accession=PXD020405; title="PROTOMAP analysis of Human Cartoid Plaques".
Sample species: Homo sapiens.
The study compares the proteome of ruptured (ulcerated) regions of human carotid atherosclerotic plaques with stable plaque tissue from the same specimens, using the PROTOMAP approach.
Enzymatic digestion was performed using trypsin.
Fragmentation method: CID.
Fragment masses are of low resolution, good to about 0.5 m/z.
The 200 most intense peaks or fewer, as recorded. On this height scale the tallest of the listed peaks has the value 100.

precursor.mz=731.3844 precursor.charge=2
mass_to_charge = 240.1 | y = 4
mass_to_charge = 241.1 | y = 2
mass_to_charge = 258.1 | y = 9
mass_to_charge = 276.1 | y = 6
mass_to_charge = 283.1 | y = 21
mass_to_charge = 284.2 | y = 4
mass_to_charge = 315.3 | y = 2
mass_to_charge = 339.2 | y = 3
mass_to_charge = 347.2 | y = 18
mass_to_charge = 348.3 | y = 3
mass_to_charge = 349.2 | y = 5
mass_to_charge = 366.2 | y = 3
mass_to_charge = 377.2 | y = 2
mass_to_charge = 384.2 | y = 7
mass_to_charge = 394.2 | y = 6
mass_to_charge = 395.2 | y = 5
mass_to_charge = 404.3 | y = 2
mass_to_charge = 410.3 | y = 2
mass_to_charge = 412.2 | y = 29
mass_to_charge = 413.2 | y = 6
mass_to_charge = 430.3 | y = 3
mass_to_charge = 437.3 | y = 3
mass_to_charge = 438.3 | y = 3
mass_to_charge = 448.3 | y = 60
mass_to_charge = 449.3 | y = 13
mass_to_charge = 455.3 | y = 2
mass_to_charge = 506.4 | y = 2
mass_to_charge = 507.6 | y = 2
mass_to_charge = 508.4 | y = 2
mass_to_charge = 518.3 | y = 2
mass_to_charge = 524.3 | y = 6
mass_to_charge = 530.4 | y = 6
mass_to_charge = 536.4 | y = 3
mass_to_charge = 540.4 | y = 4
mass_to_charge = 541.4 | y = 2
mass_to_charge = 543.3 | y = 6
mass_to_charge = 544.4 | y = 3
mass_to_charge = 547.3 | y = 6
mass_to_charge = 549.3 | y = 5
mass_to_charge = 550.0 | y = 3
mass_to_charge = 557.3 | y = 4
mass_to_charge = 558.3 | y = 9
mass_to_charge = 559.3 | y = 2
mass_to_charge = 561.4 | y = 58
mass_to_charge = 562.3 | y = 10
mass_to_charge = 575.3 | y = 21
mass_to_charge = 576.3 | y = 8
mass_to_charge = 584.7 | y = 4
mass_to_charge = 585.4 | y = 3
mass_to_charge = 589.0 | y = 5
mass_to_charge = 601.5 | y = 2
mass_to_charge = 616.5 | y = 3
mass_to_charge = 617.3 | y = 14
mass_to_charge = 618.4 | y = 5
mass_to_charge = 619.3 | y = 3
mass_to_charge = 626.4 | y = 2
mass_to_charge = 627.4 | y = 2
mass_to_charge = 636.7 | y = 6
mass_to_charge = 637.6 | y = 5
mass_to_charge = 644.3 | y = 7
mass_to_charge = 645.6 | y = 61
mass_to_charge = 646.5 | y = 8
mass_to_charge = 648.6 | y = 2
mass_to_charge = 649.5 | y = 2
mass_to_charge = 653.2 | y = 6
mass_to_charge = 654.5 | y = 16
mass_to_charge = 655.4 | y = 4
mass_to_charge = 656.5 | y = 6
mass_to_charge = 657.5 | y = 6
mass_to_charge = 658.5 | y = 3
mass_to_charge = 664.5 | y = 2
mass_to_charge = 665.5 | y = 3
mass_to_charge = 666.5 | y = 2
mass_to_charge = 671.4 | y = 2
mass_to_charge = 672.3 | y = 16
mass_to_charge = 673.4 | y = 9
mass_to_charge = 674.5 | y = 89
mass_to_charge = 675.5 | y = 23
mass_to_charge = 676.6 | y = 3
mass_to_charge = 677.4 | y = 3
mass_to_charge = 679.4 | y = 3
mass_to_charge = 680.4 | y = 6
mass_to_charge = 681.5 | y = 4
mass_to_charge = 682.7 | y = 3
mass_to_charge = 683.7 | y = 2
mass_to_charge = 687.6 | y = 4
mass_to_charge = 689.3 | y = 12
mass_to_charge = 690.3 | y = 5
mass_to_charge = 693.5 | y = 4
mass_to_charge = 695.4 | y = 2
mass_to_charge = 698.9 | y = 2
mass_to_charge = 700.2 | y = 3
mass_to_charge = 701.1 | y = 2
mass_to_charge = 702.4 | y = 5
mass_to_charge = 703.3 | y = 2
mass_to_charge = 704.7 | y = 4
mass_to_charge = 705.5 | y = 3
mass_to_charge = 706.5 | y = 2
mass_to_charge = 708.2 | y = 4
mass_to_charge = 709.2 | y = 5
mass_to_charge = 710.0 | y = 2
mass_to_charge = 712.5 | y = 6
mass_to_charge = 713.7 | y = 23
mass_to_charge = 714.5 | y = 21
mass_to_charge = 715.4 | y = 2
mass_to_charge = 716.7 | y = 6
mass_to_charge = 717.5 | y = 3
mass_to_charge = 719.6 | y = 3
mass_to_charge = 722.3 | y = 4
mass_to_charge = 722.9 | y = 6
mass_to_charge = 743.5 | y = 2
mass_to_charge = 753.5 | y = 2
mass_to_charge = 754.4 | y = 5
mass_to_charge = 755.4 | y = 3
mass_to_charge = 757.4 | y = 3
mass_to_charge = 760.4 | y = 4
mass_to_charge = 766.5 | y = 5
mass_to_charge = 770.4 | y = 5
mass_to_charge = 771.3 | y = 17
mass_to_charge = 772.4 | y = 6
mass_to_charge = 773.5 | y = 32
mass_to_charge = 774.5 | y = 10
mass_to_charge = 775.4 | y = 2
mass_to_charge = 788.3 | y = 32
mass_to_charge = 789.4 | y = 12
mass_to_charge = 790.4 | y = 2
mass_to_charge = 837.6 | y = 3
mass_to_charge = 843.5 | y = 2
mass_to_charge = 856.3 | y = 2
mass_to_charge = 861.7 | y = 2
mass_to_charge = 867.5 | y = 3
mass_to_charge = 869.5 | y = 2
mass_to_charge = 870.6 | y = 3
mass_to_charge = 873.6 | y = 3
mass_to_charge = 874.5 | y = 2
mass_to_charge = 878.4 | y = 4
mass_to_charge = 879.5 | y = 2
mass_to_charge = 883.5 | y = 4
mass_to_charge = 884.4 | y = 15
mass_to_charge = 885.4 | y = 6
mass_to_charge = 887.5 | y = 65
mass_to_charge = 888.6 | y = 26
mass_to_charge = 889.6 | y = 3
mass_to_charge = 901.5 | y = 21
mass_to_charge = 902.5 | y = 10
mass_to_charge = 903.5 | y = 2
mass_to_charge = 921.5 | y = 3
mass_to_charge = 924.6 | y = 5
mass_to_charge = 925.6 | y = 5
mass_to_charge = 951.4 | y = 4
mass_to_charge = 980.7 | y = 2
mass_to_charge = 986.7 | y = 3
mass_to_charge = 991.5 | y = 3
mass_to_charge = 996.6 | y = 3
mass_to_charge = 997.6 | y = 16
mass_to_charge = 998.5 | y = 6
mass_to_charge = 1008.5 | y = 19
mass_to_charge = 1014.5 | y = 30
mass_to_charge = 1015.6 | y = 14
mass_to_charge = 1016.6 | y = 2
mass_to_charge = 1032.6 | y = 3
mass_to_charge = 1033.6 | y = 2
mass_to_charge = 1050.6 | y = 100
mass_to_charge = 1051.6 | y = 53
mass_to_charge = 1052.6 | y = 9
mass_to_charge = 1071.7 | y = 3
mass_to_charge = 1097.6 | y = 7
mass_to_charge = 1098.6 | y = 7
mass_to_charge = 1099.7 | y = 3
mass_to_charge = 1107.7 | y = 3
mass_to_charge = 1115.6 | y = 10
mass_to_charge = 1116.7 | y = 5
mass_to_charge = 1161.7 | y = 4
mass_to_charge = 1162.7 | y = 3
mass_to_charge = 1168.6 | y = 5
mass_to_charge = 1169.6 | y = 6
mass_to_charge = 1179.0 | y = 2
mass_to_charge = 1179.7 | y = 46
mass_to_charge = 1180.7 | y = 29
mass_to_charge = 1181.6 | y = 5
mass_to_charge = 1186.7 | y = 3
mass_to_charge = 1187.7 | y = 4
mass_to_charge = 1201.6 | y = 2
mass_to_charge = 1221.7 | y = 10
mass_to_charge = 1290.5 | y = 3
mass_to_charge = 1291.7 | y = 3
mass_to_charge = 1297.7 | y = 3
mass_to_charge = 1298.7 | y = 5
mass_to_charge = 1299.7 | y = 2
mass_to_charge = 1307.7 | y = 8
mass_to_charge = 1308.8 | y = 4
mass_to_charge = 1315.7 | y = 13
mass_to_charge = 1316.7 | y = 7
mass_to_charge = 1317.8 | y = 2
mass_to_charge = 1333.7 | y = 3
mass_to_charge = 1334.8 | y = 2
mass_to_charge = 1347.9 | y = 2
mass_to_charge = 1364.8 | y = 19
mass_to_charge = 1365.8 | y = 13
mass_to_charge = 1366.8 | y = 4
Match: PGQEYNVLLTAEK (0.99)
Formula: C65H104N16O22
Error: +2.1 ppm
Intensity explained: 70%
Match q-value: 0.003
Source protein: Tenascin (TNC, P24821)
Residues: 1045-1057
Protein's organism: Homo sapiens
Specificity: one end was not made by the enzyme
Marked peaks: 258.1 y2-H2O; 276.1 y2; 283.1 b3; 347.2 y3; 384.2 a4; 394.2 b4-H2O; 412.2 b4; 413.2 b4 isotope; 448.3 y4; 449.3 y4 isotope; 543.3 y5-H2O; 547.3 a5; 557.3 b5-H2O; 558.3 b5-NH3; 559.3 b5-NH3 isotope; 561.4 y5; 562.3 y5 isotope; 575.3 b5; 576.3 b5 isotope; 645.6 y11-H2O(2+); 654.5 y11(2+); 672.3 b6-NH3; 673.4 b6-NH3 isotope; 674.5 y6; 675.5 y6 isotope; 689.3 b6; 690.3 b6 isotope; 770.4 b7-H2O; 771.3 b7-NH3; 772.4 b7-NH3 isotope; 773.5 y7; 774.5 y7 isotope; 788.3 b7; 789.4 b7 isotope; 869.5 y8-H2O; 883.5 b8-H2O; 884.4 b8-NH3; 885.4 b8-NH3 isotope; 887.5 y8; 888.6 y8 isotope; 901.5 b8; 902.5 b8 isotope; 996.6 b9-H2O; 997.6 b9-NH3; 998.5 b9-NH3 isotope; 1014.5 b9; 1015.6 b9 isotope; 1032.6 y9-H2O; 1050.6 y9; 1051.6 y9 isotope; 1097.6 b10-H2O; 1115.6 b10; 1116.7 b10 isotope; 1161.7 y10-H2O; 1168.6 b11-H2O; 1169.6 b11-NH3; 1179.7 y10; 1180.7 y10 isotope; 1186.7 b11; 1297.7 b12-H2O; 1307.7 y11; 1308.8 y11 isotope; 1315.7 b12; 1316.7 b12 isotope; 1364.8 y12; 1365.8 y12 isotope